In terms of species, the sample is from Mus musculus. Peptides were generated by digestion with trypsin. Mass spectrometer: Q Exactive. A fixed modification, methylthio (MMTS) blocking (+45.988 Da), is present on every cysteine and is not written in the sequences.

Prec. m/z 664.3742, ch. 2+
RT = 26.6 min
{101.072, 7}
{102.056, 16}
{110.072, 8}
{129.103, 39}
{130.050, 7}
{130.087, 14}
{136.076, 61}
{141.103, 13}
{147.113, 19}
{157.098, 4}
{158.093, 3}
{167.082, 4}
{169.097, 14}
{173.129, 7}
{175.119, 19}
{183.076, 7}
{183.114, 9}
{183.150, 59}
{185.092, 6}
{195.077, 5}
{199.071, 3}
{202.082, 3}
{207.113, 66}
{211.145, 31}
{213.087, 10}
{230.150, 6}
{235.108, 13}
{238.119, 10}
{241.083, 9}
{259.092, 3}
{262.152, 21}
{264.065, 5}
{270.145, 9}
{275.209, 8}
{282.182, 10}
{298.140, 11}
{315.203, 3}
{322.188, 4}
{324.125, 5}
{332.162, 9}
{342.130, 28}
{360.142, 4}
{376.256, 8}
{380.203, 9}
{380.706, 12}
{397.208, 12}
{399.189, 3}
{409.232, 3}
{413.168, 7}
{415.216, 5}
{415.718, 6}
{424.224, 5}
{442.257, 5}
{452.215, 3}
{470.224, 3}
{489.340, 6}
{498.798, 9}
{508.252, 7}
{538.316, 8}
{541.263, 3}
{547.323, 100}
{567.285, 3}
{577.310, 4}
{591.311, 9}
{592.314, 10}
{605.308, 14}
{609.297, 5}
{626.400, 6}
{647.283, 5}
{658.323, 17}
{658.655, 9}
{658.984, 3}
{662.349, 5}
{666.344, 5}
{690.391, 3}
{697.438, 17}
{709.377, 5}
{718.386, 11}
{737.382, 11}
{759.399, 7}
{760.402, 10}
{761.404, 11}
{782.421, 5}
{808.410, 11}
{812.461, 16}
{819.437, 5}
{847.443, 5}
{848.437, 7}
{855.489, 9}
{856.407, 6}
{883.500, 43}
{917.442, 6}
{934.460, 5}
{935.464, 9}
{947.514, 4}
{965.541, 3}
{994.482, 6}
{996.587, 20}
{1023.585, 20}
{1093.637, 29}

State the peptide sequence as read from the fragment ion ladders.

With a charge of 2+, the precursor at m/z 664.3742 amounts to 1326.734 Da as a neutral molecule.

y series (read from the C-terminus; start 19.018, water plus a proton):
y1 147.113: +128.095 = K
y2 275.209: +128.096 = K
y3 376.256: +101.047 = T
y4 489.340: +113.084 = L/I
y5 626.400: +137.060 = H
y6 697.438: +71.038 = A
y7 812.461: +115.023 = D
y8 883.500: +71.039 = A
y9 996.587: +113.087 = L/I
y10 1093.637: +97.050 = P
Final y -> MH+: 234.10 = perhaps A + Y, or F + S, or H + P (order unknown)

b series from the N-terminal end, starting value H+ (1.007):
b2 235.108: +234.101 = perhaps A + Y, or F + S, or H + P (order unknown)
b3 332.162: +97.054 = P

From these steps alone: <gap 234.101>PLADAHLTKK. L stands for leucine or isoleucine, which have the same mass.

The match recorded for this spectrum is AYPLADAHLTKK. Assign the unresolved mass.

234.101 = AY (calculated 234.100)
Calculated mass 1326.730 Da; observed 1326.734 Da.

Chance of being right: 99%
Fragment matches:
* 110.072 = imm H
* 129.103 = y1-H2O+
* 130.087 = y1-NH3+
* 136.076 = imm Y
* 147.113 = y1+
* 183.150 = PL-CO internal
* 207.113 = a2+
* 211.145 = PL internal
* 230.150 = TK internal
* 235.108 = b2+
* 275.209 = y2+
* 282.182 = PLA internal
* 322.188 = AHL internal
* 332.162 = b3+
* 376.256 = y3+
* 397.208 = PLAD internal
* 442.257 = y8++
* 489.340 = y4+
* 498.798 = y9++
* 538.316 = y10-H2O++
* 547.323 = y10++
* 605.308 = PLADAH internal
* 626.400 = y5+
* 697.438 = y6+
* 812.461 = y7+
* 883.500 = y8+
* 996.587 = y9+
* 1093.637 = y10+